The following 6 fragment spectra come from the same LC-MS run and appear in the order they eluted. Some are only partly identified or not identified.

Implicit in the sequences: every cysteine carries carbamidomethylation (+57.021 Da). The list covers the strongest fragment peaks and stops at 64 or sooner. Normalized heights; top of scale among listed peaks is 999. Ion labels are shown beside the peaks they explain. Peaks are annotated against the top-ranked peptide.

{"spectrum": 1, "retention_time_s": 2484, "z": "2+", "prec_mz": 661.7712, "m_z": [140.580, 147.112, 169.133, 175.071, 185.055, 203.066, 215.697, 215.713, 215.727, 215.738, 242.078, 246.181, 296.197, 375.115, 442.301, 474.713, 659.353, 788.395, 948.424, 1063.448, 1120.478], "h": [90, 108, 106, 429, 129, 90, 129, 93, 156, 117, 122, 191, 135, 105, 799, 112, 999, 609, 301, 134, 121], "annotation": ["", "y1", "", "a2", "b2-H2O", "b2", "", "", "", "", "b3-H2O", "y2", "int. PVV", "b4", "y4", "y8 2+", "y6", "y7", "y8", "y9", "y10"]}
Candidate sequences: {"DSGN[+0.9840]CEGCPVVK": "99%"}
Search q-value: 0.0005 | Neutral mass: 1321.528 Da

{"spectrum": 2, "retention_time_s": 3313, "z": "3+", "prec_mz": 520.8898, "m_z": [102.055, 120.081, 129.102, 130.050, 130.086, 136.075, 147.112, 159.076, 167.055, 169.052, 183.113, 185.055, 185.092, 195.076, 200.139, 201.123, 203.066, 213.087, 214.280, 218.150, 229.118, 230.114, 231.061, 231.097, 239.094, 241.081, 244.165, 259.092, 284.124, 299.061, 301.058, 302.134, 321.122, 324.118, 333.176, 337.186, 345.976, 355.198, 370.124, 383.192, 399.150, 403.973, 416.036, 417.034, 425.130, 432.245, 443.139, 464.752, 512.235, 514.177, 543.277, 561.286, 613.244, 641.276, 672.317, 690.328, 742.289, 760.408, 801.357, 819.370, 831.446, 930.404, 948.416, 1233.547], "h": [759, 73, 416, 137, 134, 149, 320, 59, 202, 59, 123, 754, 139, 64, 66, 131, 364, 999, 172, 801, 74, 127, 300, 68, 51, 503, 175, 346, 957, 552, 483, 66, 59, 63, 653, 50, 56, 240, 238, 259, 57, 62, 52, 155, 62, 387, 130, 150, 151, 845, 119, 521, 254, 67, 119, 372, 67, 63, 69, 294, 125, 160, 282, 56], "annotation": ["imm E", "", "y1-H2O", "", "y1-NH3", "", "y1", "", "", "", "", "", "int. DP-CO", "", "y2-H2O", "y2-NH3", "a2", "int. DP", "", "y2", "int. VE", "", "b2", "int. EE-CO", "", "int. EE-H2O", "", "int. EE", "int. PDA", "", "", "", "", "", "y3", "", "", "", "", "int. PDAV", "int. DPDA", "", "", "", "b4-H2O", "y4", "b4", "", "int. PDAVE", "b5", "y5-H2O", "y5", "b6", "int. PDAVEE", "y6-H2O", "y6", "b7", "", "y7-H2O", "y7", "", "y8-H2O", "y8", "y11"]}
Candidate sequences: {"DDPDAVEEEEVDAK": "99%"}
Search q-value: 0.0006 | Neutral mass: 1559.648 Da

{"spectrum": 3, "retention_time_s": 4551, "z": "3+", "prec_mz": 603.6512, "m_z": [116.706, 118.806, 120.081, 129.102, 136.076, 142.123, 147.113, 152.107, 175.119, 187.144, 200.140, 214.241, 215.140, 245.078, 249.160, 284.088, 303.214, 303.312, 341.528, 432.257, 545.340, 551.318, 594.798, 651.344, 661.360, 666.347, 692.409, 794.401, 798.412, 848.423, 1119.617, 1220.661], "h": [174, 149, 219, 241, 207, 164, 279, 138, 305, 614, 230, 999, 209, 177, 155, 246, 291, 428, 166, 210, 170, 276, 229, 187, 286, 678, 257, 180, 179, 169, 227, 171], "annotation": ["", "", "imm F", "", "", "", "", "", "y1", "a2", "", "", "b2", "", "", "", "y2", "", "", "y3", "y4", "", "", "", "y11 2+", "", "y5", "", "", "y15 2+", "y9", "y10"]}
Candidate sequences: {"ITGTN[+0.9840]TTGQEIFIEKR": "90%"}
Neutral mass: 1807.932 Da

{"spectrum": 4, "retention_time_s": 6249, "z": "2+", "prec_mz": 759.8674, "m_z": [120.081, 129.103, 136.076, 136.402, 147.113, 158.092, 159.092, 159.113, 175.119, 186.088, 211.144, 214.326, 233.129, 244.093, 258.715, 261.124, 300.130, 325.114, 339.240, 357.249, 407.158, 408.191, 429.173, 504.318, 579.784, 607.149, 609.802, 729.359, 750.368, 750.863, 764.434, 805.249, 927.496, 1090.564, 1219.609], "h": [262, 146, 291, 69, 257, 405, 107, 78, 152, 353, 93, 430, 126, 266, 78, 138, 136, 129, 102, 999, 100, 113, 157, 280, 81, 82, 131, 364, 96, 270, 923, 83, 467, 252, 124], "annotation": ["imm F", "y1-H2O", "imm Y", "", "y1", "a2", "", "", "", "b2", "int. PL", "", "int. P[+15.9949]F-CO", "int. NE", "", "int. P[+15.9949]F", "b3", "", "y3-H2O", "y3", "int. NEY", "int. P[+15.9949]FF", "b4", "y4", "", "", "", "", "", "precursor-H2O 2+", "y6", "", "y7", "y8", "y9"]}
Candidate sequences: {"NANEYYP[+15.9949]FFPLK": "75%"}
Neutral mass: 1517.720 Da

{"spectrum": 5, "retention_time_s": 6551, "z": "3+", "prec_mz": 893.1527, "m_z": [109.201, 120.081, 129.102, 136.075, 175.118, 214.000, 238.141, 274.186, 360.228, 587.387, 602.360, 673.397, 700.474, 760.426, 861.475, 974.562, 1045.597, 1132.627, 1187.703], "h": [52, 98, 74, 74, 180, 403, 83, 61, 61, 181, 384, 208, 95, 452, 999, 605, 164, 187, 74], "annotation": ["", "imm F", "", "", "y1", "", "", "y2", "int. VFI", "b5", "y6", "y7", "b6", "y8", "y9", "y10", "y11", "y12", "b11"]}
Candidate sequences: {"KVFIVLTDVTAGGN[+0.9840]ESAITSAGASLVR": "85%"}
Neutral mass: 2676.436 Da

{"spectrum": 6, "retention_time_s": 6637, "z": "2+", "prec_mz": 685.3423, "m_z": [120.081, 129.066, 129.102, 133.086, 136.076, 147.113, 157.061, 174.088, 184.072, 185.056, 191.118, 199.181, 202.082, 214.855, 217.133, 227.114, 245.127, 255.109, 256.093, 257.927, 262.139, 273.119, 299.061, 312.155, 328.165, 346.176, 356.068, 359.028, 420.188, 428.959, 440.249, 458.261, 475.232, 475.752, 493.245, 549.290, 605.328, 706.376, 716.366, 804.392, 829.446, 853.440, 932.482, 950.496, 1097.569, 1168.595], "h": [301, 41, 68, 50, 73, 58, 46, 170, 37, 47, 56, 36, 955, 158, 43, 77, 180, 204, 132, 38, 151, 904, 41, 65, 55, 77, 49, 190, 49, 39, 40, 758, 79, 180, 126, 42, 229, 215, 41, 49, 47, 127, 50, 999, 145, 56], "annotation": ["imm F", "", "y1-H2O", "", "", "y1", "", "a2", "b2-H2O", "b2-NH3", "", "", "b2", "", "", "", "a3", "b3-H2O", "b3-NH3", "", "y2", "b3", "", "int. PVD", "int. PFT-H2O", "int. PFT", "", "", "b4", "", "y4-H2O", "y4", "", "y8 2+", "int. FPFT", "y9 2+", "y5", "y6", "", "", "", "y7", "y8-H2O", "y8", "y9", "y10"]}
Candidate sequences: {"NSAFPFTFPVDK": "75%"}
Neutral mass: 1368.670 Da

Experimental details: Biological source: Stylophora pistillata. Sample details: material: skeleton (cleaned skeletal powder); treatment: BS3 cross-linking; extract: EDTA-soluble skeletal organic matrix. Digestion protease: trypsin. Instrument used: Q Exactive HF.